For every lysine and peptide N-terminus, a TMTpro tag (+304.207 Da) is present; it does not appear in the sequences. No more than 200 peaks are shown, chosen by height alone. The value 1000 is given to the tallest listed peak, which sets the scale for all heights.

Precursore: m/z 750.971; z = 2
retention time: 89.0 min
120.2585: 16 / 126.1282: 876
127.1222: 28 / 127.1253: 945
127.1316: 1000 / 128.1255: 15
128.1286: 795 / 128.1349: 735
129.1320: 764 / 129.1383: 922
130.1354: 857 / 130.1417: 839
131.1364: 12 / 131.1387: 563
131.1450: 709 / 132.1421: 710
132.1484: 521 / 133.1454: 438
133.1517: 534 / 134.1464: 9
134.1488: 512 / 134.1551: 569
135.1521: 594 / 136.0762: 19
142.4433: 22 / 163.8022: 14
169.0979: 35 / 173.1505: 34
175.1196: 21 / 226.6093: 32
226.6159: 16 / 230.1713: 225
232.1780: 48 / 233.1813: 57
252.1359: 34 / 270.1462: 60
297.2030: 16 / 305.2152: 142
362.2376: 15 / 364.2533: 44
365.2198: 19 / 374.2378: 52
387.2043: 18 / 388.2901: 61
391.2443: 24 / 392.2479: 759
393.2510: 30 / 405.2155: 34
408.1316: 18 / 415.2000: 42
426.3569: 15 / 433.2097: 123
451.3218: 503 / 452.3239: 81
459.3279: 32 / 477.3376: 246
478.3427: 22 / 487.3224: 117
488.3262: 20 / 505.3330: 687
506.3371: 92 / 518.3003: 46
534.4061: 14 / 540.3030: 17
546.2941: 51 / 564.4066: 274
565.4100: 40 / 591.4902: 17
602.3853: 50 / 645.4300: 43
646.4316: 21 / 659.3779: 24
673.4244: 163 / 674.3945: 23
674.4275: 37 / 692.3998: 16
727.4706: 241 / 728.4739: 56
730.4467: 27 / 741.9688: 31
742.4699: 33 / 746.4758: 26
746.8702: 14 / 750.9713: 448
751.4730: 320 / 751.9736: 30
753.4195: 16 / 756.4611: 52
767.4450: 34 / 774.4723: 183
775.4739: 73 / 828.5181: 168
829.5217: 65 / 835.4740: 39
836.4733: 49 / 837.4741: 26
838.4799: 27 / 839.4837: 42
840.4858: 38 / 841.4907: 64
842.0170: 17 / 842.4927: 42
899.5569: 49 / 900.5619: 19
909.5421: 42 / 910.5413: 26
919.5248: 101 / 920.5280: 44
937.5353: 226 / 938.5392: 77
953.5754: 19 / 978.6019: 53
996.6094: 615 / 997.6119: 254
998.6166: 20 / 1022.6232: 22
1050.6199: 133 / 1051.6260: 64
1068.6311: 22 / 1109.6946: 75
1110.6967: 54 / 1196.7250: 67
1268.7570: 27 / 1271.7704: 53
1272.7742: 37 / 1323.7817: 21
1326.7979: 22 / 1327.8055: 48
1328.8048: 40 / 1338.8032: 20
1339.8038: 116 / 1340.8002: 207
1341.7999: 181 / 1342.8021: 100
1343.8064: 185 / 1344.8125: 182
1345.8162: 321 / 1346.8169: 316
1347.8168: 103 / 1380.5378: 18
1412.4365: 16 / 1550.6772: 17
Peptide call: SLPATYIK (confidence 99%)
Formula: C58[13C]14H119N11[15N]4O18
Monoisotopic mass: 1499.9209 Da
Intensity explained: 85%
Bonds covered: 7 of 7
Protein match: Regulating synaptic membrane exocytosis protein 3 (Rims3, Q80U57)
Order taken from the database: none
Fragment ions: 126.1282 (tag reporter) | 127.1222 (tag reporter) | 127.1253 (tag reporter) | 127.1316 (tag reporter) | 128.1255 (tag reporter) | 128.1286 (tag reporter) | 128.1349 (tag reporter) | 129.1320 (tag reporter) | 129.1383 (tag reporter) | 130.1354 (tag reporter) | 130.1417 (tag reporter) | 131.1364 (tag reporter) | 131.1387 (tag reporter) | 131.1450 (tag reporter) | 132.1421 (tag reporter) | 132.1484 (tag reporter) | 133.1454 (tag reporter) | 133.1517 (tag reporter) | 134.1464 (tag reporter) | 134.1488 (tag reporter) | 134.1551 (tag reporter) | 135.1521 (tag reporter) | 136.0762 (imm Y) | 169.0979 (internal-PA) | 252.1359 (internal-PAT-18) | 270.1462 (internal-PAT) | 305.2152 (cleaved tag) | 364.2533 (a1) | 392.2479 (b1) | 393.2510 (b1 13C) | 433.2097 (internal-PATY) | 451.3218 (y1) | 452.3239 (y1 13C) | 477.3376 (a2) | 478.3427 (a2 13C) | 487.3224 (b2-18) | 488.3262 (b2-18 13C) | 505.3330 (b2) | 506.3371 (b2 13C) | 546.2941 (internal-PATYI) | 564.4066 (y2) | 565.4100 (y2 13C) | 602.3853 (b3) | 645.4300 (a4) | 646.4316 (a4 13C) | 673.4244 (b4) | 674.4275 (b4 13C) | 727.4706 (y3) | 728.4739 (y3 13C) | 741.9688 (p-18(2+)) | 742.4699 (p-18(2+) 13C) | 746.4758 (a5) | 750.9713 (p(2+)) | 751.4730 (p(2+) 13C) | 751.9736 (p(2+) 13C2) | 756.4611 (b5-18) | 774.4723 (b5) | 775.4739 (b5 13C) | 828.5181 (y4) | 829.5217 (y4 13C) | 899.5569 (y5) | 900.5619 (y5 13C) | 909.5421 (a6) | 910.5413 (a6 13C) | 919.5248 (b6-18) | 920.5280 (b6-18 13C) | 937.5353 (b6) | 938.5392 (b6 13C) | 978.6019 (y6-18) | 996.6094 (y6) | 997.6119 (y6 13C) | 998.6166 (y6 13C2) | 1022.6232 (a7) | 1050.6199 (b7) | 1051.6260 (b7 13C) | 1109.6946 (y7) | 1110.6967 (y7 13C)

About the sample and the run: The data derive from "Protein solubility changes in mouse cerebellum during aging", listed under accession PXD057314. Sample source (organism): Mus musculus. Conditions of this sample: run type: fraction series; material: cerebellum; fraction: 20. Digestion of the proteins employed trypsin. MS instrument: Orbitrap Exploris 480 | fragmentation: HCD.